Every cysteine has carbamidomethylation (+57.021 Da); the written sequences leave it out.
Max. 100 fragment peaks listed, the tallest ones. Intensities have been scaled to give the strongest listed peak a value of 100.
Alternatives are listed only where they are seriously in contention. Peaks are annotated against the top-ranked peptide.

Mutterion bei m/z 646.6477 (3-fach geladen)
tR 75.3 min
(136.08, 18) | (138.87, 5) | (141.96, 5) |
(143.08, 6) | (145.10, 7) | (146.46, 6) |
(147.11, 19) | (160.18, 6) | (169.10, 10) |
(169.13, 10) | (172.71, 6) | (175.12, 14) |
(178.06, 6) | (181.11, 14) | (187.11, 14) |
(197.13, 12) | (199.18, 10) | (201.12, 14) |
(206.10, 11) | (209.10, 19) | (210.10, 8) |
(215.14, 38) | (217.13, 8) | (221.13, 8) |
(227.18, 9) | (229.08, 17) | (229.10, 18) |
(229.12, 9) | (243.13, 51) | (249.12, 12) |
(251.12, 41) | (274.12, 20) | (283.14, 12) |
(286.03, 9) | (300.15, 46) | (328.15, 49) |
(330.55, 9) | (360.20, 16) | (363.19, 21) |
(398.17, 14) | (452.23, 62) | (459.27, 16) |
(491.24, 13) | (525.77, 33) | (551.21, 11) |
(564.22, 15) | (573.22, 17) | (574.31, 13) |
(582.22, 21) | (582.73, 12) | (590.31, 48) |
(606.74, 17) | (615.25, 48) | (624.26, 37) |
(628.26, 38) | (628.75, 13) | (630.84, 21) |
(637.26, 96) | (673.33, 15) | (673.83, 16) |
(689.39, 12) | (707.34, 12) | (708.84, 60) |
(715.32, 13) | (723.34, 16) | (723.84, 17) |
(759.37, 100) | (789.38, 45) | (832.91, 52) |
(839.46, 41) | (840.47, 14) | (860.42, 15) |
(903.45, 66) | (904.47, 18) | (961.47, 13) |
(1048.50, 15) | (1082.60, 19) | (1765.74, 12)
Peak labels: 147.11: y1 +K; 363.19: y3 +SE; 491.24: y4 +Q; 590.31: y5 +V; 689.39: y6 +V; 673.33: y12 2+; 708.84: y13 2+ +A; 759.37: y14 2+ +T; 832.91: y15 2+ +F; 143.08: b2 +AA; 274.12: b3 +M
Peptide: AAMFTAGSNFNHVVQSEK 99%
PTMs: none; Elemental formula: C84H128N24O27S; Monoisotopic mass: 1936.9101 Da; Precursor mass error: +5.7 ppm; Bonds covered: 10 of 17; Precursor neutral mass: 1936.921 Da

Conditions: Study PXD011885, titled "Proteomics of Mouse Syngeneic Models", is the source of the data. Material from Mus musculus was analysed. Sample details: strain: LLCsr; tumor type: lung cancer; extract: membrane-enriched fraction. The digestion used trypsin. MS/MS on Q Exactive, fragmentation by HCD.